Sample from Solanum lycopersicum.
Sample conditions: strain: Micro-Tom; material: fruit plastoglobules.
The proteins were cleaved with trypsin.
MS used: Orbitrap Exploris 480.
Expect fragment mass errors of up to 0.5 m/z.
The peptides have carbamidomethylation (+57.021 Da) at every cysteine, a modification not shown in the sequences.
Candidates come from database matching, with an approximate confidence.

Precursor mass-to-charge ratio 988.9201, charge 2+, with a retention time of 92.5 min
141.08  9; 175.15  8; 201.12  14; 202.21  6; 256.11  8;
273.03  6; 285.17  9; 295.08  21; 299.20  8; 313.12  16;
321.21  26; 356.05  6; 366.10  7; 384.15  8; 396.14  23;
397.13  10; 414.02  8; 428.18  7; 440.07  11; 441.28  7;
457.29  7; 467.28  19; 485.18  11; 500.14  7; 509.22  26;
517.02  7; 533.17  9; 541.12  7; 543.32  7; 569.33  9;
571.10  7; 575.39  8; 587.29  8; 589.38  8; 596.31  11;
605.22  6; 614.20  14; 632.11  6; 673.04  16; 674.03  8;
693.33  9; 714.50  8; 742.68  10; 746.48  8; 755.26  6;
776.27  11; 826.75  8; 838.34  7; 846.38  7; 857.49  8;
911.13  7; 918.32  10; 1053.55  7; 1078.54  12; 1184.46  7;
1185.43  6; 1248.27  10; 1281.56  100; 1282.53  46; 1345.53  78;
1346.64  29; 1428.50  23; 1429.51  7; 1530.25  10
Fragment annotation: 175.15 y1 +R | 509.22 y4 +SSC | 918.32 y7 +FM[+15.9949]D | 1078.54 y8 +C | 596.31 y9++ +L | 1345.53 y11 +PG | 256.11 b3 +APS | 384.15 b4 +Q | 485.18 b5 +T | 587.29 y9-H2O++ | 366.10 b4-H2O | 467.28 b5-H2O | 614.20 b6-H2O | 141.08 a2 | 356.05 a4 | 457.29 a5 | 1346.64 y11 iso1
Candidates:
- APSQTFPGLCFM[+15.9949]DSSCR (confidence 99%)
Elemental formula: C82H125N23O28S3
Calculated mass: 1975.8227 Da
Mass error: +1.5 ppm
Matched intensity: 32%
Cleavages seen: 9 of 16
Protein: Flower-specific gamma-thionin-like protein/acidic protein (TPP3, Q40128)